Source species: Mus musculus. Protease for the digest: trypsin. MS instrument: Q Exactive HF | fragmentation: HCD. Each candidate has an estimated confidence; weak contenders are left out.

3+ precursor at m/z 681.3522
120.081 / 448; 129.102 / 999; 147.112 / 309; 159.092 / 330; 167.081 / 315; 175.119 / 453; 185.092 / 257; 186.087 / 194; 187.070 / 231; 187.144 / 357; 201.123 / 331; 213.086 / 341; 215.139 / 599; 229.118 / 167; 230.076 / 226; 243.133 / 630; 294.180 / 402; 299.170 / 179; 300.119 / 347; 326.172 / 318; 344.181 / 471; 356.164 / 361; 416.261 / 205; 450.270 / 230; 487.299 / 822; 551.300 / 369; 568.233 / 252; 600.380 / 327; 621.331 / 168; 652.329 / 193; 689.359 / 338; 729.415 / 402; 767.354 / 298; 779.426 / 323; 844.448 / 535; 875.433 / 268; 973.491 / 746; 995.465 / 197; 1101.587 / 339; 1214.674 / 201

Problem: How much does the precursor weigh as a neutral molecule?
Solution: By the relation M = (m/z − 1.00728) × 3, M is 2041.035 Da.

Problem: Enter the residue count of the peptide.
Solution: 17 amino acid residues.

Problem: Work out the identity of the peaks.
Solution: 175.119 y1, 416.261 y3, 487.299 y4, 600.380 y5, 729.415 y6, 844.448 y7, 973.491 y8, 1101.587 y9, 551.300 y9^2+, 1214.674 y10, 779.426 y13^2+, 356.164 b3, 568.233 b5-18, 326.172 int LET-18, 344.181 int LET

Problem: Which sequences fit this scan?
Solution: (pyro)-QMLETLELKEDEIAQLR
Estimated probability: 99%
Next best: none